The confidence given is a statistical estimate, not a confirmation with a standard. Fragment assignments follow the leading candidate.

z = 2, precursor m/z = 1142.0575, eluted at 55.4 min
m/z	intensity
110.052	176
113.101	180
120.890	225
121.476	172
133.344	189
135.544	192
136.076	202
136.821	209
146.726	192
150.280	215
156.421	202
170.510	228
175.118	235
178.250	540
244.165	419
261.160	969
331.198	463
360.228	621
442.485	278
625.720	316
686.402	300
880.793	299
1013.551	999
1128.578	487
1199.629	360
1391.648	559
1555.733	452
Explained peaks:
244.17 y(2)
331.20 y(3)
686.40 y(6)
1013.55 y(9)
1128.58 y(10)
261.16 b(2)
360.23 b(3)
136.08 immonium Y
Peptide: FLVLDGYM[+15.9949]EADPTELLESPK
Estimated confidence: probable
Calculated mass: 2282.1028 Da | Error: -1.0 ppm | Observed mass: 2282.100 Da | Stretches of unproven order: F1-L2, L4-A10, P12-E14, L15-E17, P19-K20

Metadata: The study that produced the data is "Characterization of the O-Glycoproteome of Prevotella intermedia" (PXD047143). The origin of the sample is Prevotella intermedia ATCC 25611 = DSM 20706. Sample conditions: strain: ATCC 25611. The digest was prepared with trypsin. For these measurements the instrument was Orbitrap Fusion Lumos.